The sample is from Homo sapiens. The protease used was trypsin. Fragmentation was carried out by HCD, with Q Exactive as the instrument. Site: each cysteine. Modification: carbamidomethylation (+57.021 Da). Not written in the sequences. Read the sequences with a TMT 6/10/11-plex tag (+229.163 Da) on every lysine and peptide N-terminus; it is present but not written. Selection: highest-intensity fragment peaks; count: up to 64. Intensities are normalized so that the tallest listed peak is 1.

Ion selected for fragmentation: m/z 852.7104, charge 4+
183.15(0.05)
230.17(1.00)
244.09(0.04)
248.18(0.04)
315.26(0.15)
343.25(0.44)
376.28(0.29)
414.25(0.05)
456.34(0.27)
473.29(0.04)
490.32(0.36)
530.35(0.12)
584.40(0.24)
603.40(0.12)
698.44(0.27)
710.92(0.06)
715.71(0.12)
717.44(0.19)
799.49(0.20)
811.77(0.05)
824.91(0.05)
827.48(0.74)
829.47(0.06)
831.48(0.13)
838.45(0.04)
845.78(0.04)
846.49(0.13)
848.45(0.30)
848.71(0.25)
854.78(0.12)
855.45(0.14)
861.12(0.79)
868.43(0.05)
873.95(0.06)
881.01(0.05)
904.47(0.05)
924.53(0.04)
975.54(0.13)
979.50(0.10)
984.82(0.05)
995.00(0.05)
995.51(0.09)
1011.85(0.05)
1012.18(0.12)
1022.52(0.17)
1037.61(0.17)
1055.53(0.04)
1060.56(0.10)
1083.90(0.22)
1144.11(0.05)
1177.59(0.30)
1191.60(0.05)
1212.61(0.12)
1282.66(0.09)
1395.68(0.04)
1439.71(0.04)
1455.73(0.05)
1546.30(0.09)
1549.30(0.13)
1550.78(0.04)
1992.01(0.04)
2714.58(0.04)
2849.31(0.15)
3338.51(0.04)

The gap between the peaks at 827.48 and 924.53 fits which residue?
Between the peaks lies a gap of 97.05, matching proline (P), for which the residue mass is 97.05.

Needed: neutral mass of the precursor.
Evaluating 4 × (m/z − 1.00728) gives 3406.812 Da.

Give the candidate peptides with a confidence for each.
ILQNEPLPERLEVNGRESEEENLNK (confidence 99%)

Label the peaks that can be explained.
230.17 → cleaved tag
244.09 → internal-NE
315.26 → a(1)+
343.25 → b(1)+
376.28 → y(1)+
456.34 → b(2)+
473.29 → y(2)-NH3+
490.32 → y(2)+
584.40 → b(3)+
603.40 → y(3)+
698.44 → b(4)+
715.71 → y(16)+++
717.44 → y(4)+
799.49 → a(5)+
811.77 → b(19)+++
827.48 → b(5)+
829.47 → y(5)-NH3+
831.48 → b(12)++
846.49 → y(5)+
848.45 → parent-NH3++++
848.71 → parent-NH3++++ isotope
854.78 → b(20)+++
861.12 → y(20)+++
873.95 → y(13)++
881.01 → b(13)++
924.53 → b(6)+
975.54 → y(6)+
984.82 → y(23)+++
995.00 → y(15)++
995.51 → y(15)++ isotope
1022.52 → y(24)+++
1037.61 → b(7)+
1144.11 → b(18)-NH3++
1177.59 → y(18)-NH3++
1191.60 → y(8)+
1282.66 → y(20)-NH3++

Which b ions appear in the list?
b1, b2, b3, b4, b5, b6, b7, b12, b13, b19 and b20.

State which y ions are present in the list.
y1, y2, y3, y4, y5, y6, y8, y13, y15, y16, y20, y23 and y24.